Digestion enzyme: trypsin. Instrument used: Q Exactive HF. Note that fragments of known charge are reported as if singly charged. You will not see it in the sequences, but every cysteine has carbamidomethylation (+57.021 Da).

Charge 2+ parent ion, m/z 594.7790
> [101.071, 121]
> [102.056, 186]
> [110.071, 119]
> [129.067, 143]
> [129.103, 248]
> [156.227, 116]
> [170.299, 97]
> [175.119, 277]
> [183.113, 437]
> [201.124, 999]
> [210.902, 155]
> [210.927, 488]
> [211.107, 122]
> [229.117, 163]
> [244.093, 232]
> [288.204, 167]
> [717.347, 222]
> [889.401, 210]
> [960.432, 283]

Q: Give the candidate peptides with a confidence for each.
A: EVAGDGENEIR
How sure: high

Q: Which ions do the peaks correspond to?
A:
  175.119 y1
  288.204 y2
  717.347 y6
  889.401 y8
  960.432 y9
  229.117 b2
  211.107 b2-H2O
  102.056 a1
  201.124 a2
  101.071 internal AG-CO
  129.067 internal AG
  244.093 internal EN

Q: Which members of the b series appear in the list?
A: b2.

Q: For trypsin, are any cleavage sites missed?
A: Zero missed sites.

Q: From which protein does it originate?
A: Glutamate synthase [NADPH] small chain (gltD, Q0K673), residues 280 to 290.